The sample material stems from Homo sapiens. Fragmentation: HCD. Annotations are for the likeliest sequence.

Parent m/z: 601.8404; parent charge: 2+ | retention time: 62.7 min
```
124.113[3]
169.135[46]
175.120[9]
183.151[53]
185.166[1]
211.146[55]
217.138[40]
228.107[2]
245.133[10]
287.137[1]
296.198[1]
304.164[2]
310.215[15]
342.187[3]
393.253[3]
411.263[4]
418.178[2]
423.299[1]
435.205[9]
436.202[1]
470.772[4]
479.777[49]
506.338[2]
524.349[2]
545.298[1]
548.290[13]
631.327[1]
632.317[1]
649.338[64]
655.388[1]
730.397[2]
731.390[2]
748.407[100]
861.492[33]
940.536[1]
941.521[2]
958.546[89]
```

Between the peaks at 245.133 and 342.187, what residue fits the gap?
The separation is 97.054, consistent with proline (P) at residue mass 97.053.

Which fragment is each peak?
y1 (175.120), PL-28 internal (183.151), PL internal (211.146), a2 (217.138), b2 (245.133), y2-17 (287.137), y2 (304.164), PLV internal (310.215), b3 (342.187), PLVT internal (411.263), y3-17 (418.178), y3 (435.205), y8-18(2+) (470.772), y8(2+) (479.777), PLVTL internal (524.349), y9(2+) (545.298), y4 (548.290), y5-18 (631.327), y5-17 (632.317), y5 (649.338), b6 (655.388), y6-18 (730.397), y6 (748.407), y7 (861.492), y8-18 (940.536), y8-17 (941.521), y8 (958.546)

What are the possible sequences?
* LMPLVTLMER, probability 99%

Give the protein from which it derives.
Breast cancer anti-estrogen resistance protein 3 (BCAR3, O75815), residues 710 to 719.

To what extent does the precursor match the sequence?
The theoretical m/z is 601.8354, which gives an error of +8.3 ppm.